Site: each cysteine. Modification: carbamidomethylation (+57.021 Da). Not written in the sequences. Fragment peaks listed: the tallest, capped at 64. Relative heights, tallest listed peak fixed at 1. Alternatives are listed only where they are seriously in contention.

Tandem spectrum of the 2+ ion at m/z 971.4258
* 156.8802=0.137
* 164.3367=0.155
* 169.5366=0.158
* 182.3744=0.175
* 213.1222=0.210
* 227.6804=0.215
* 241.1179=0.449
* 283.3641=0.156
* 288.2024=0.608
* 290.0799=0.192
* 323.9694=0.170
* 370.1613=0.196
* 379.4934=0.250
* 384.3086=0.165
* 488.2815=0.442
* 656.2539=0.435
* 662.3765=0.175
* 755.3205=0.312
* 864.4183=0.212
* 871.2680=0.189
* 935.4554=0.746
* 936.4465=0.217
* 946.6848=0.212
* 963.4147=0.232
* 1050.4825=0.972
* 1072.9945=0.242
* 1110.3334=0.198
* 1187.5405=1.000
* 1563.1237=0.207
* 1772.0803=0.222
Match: (+26)-VDEDGNVHDAFNDAELR (fairly confident)
Monoisotopic mass: 1940.8500 Da
Mass error: -6.7 ppm
Intensity explained: 60%
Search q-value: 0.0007
Neutral mass: 1940.837 Da
Residues whose order the peaks leave open: V1-D2, D4-N6, F11-D13, A14-E15, L16-R17
Peak annotations: 1187.5405 [y10], 1050.4825 [y9], 935.4554 [y8], 288.2024 [y2], 241.1179 [b2], 488.2815 [y4], 656.2539 [b6], 755.3205 [b7], 864.4183 [y7], 213.1222 [a2], 370.1613 [b3]

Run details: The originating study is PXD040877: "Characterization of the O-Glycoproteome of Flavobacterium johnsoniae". Taxonomy: Flavobacterium johnsoniae UW101. Sample conditions: strain: UW101; extract: SDS-PAGE gel bands, trypsin digest. Peptides were generated by digestion with trypsin. These spectra were measured on Orbitrap Fusion Lumos.